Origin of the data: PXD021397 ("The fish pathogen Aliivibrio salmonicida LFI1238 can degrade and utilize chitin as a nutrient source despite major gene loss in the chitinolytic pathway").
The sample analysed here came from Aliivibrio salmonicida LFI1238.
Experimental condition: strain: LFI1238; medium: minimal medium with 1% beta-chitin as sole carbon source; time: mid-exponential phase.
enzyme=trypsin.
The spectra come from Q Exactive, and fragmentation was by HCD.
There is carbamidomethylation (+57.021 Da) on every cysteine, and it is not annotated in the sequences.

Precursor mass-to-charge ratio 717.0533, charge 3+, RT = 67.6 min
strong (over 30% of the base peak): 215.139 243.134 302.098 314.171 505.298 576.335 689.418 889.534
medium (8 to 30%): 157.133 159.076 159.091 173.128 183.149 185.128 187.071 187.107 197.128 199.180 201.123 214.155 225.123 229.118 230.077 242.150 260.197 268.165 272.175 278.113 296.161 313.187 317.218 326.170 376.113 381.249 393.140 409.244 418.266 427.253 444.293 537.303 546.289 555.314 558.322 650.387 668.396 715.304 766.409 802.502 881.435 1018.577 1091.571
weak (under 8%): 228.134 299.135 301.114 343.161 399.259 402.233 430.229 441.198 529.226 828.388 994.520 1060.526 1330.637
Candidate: ELAIQIYNDAESLIASTGLK
P(correct): 0.99
Chemical formula: C95H157N23O33
Monoisotopic mass: 2148.1314 Da
Explained intensity: 67%
Bonds covered: 15 of 19
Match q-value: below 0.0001
Protein: ATP-dependent RNA helicase RhlB (rhlB, B6EPA4)
Position in protein: 95-114
Protein's organism: Aliivibrio salmonicida
Observed mass: 2148.138 Da
Order taken from the database: E1-L2, Y7-D9, L19-K20
Fragment annotation:
m/z 157.133: internal LA-28
m/z 159.076: internal AS
m/z 185.128: internal LA
m/z 201.123: y4-17^2
m/z 214.155: internal IQ-28
m/z 215.139: a2
m/z 225.123: b2-18
m/z 230.077: internal ND
m/z 242.150: internal IQ
m/z 243.134: b2
m/z 260.197: y2
m/z 278.113: internal YN
m/z 296.161: b3-18
m/z 301.114: internal NDA
m/z 313.187: internal AIQ
m/z 314.171: b3
m/z 317.218: y3
m/z 393.140: internal YND
m/z 399.259: a4
m/z 409.244: b4-18
m/z 418.266: y4
m/z 427.253: b4
m/z 505.298: y5
m/z 537.303: b5-18
m/z 555.314: b5
m/z 558.322: y6-18
m/z 576.335: y6
m/z 650.387: b6-18
m/z 668.396: b6
m/z 689.418: y7
m/z 802.502: y8
m/z 889.534: y9
m/z 1018.577: y10
m/z 1060.526: b9
Likely interfering peptide: DADVQWIIDPLDGTTNFVK, 3+, precursor 716.36. Ions: b2 187.071, b3 302.098, b5 529.226, b6 715.304, y7 766.409, b7 828.388, y8 881.435, y9 994.520, y10 1091.571